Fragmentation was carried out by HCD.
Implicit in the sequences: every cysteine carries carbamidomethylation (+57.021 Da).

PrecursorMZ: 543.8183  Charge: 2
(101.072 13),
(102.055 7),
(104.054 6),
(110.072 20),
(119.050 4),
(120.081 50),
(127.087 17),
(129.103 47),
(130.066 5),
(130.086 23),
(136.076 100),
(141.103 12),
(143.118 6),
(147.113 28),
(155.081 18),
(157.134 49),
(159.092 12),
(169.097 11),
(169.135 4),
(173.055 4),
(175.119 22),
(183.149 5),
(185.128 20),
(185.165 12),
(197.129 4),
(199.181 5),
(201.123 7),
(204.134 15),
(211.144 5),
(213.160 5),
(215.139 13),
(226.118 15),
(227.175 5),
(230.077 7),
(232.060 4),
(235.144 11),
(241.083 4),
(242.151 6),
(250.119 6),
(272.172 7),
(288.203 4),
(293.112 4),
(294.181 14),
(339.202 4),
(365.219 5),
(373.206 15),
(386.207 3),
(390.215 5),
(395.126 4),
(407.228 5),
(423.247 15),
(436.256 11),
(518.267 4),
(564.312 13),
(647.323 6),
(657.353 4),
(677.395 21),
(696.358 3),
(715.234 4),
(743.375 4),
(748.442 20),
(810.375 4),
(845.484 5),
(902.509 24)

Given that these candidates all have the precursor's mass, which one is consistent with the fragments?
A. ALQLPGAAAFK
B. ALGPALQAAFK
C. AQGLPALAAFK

B - ALGPALQAAFK. b and y ions matched to peaks: 7 for A, 13 for B and 4 for C.

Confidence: confident, 99%
Peaks accounted for: 101.07 (immonium Q), 120.08 (immonium F), 129.10 (y1-H2O), 130.09 (y1-NH3), 147.11 (y1), 157.13 (a2), 185.13 (b2), 226.12 (internal GPA), 242.15 (b3), 294.18 (y2), 339.20 (b4), 365.22 (y3), 423.25 (y8++), 436.26 (y4), 564.31 (y5), 677.40 (y6), 748.44 (y7), 845.48 (y8), 902.51 (y9)